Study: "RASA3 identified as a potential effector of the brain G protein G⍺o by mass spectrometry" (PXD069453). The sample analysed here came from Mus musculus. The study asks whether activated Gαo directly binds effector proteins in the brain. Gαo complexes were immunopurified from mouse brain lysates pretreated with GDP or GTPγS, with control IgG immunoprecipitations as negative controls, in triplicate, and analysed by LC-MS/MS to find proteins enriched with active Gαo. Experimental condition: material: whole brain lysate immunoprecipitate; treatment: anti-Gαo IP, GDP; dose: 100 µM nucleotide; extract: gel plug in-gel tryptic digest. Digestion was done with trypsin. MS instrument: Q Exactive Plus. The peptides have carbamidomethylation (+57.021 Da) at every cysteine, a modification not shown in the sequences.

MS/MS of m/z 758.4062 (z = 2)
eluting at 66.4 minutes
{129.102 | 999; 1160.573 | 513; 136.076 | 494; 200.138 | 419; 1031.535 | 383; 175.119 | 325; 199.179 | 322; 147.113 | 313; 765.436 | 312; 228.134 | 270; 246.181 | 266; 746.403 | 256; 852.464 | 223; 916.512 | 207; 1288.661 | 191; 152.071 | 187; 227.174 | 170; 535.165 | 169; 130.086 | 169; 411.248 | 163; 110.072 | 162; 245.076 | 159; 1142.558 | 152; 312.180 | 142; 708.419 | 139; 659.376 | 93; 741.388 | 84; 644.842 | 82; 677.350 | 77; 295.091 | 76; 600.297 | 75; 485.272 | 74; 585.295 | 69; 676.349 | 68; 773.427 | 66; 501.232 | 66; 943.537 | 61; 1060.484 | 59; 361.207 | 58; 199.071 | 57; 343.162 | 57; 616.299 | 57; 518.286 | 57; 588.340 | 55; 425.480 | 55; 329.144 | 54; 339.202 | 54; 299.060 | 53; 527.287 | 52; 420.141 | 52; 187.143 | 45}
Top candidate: NLKEDGISAAK(fo)DVK (prob. 85%); anything else (prob. 15%)
Mods: formylation on K11
Chemical formula: C64H110N18O24
Monoisotopic mass: 1514.7940 Da
Precursor mass error: +2.5 ppm
Bond coverage: 10 of 13
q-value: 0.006
Species: Mus musculus
Residues whose order the peaks leave open: N1-L2, G6-I7, A10-K11
Fragment annotation:
y1-18: 129.102
y1-17: 130.086
y1: 147.113
a2: 200.138
b2: 228.134
internal ED: 245.076
y2: 246.181
b3-17: 339.202
internal AK(fo)D: 343.162
y3: 361.207
b4: 485.272
y5: 588.340
b5: 600.297
y12(2+): 644.842
y6: 659.376
b13-18(2+): 676.349
y7: 746.403
y9: 916.512
y10: 1031.535
y11-18: 1142.558
y11: 1160.573
y12: 1288.661